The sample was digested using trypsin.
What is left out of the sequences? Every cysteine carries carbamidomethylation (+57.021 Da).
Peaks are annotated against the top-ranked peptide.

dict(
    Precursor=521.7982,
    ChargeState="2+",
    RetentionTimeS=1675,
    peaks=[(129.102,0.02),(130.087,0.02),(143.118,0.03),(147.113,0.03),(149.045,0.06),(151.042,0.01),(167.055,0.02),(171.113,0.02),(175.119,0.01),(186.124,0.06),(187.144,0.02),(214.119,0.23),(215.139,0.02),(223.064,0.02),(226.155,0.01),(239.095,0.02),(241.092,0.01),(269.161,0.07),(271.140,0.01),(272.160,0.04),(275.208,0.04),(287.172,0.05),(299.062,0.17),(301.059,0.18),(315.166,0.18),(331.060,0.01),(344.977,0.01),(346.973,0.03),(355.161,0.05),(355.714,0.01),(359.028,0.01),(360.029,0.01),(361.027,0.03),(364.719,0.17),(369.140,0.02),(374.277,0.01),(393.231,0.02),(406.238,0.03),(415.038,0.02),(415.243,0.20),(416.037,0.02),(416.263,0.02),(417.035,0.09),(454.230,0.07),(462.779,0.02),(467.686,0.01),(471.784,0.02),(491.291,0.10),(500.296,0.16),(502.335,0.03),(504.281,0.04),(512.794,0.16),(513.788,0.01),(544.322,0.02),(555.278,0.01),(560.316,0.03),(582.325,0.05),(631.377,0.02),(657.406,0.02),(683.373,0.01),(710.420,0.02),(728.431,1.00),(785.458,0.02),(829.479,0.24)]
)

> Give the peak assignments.
147.113 is y1+ +K | 275.208 is y2+ +K | 374.277 is y3+ +V | 502.335 is y4+ +Q | 631.377 is y5+ +E | 728.431 is y6+ +P | 364.719 is y6++ | 829.479 is y7+ +T | 415.243 is y7++ | 471.784 is y8++ +L | 214.119 is b2+ +[Carbamyl]-GL | 315.166 is b3+ +T | 129.102 is y1-H2O+ | 130.087 is y1-NH3+ | 710.420 is y6-H2O+ | 355.714 is y6-H2O++ | 406.238 is y7-H2O++ | 462.779 is y8-H2O++ | 186.124 is a2+ | 287.172 is a3+ | 512.794 is p-H2O++ | 187.144 is internal-LT-CO | 215.139 is internal-LT | 355.161 is internal-PEQ | 454.230 is internal-PEQV | 582.325 is internal-PEQVK

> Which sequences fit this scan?
[Carbamyl]-GLTPEQVKK
Confidence: 0.90
Next best: -

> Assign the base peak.
m/z 728.431 is y6+: the last 6 residues (PEQVKK), charge 1+.

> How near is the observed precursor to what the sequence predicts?
The calculated m/z comes out at 521.7982, for an error of 0.0 ppm.